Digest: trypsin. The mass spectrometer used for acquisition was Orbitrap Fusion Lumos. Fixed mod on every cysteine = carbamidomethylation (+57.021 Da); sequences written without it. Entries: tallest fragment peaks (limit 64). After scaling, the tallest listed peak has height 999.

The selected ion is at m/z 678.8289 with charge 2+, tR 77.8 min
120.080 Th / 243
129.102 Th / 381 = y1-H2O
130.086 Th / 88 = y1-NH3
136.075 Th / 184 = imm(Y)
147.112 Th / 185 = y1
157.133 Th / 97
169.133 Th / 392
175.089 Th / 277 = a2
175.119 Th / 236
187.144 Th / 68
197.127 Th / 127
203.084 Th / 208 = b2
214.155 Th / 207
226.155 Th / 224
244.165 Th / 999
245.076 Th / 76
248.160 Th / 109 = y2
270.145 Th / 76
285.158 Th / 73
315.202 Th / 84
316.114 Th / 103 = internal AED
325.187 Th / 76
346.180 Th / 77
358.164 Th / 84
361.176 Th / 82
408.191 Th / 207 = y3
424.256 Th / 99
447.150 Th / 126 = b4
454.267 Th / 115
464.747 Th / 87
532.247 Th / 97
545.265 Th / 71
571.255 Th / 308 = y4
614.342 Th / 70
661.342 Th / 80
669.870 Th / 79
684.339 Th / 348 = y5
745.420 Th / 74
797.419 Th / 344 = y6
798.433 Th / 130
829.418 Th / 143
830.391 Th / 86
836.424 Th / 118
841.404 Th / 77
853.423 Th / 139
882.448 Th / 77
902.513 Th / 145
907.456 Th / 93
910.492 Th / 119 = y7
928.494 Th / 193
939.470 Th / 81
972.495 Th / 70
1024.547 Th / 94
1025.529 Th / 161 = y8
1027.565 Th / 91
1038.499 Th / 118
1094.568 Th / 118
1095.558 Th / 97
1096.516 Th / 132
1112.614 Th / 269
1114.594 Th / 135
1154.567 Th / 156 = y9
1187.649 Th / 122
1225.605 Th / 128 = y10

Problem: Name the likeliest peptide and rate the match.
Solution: MAEDLILYCTK [0.99]

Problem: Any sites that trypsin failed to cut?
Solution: None were missed.

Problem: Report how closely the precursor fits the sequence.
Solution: The calculated m/z comes out at 678.8305, for an error of -2.4 ppm.

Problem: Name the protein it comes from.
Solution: Argininosuccinate lyase (ASL, P04424), residues 256 to 266.